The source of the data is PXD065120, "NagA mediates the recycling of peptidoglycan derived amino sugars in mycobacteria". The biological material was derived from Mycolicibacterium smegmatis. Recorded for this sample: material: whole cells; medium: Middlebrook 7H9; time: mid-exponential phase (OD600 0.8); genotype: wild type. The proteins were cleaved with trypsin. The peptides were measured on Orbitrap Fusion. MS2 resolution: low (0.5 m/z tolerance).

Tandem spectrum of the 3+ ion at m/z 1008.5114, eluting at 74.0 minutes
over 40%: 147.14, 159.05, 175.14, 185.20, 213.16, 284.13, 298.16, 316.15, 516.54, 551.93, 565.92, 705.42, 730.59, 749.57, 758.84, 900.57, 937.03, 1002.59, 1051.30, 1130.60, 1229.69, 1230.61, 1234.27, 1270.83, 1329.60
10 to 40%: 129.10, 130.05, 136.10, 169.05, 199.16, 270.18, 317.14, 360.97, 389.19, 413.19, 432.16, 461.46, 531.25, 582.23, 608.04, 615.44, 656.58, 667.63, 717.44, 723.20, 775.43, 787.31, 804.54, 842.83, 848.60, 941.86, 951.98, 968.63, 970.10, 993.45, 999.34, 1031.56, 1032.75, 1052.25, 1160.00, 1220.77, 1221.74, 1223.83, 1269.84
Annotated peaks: b2 at 129.10, y1 at 147.14, immonium W at 159.05, y5 at 461.46, b10++ at 516.54, b11++ or b17+++ at 565.92, y11++ at 608.04, b12++ at 615.44, y7 at 705.42, y14++ at 749.57, a8 at 775.43, precursor-H2O+++ at 1002.59, b10 at 1031.56, b11 at 1130.60, b22++ at 1160.00, b12 at 1229.69, b12 M+1 at 1230.61, y12 at 1329.60
Peptide call: GALMVHGHLDVVPAEPADWSVHPFSGAVK
Chance of being right: 90%
Monoisotopic mass: 3022.5123 Da
Mass error: +0.0 ppm
Intensity explained: 36%
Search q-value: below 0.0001
Protein match: Peptidase M20 (MSMEG_4200, A0QZZ1)
Organism: Mycolicibacterium smegmatis
Order not fixed by the main ion series: G1-A2, L3-D10, P13-E15, P16-A17, W19-H22, P23-F24, S25-V28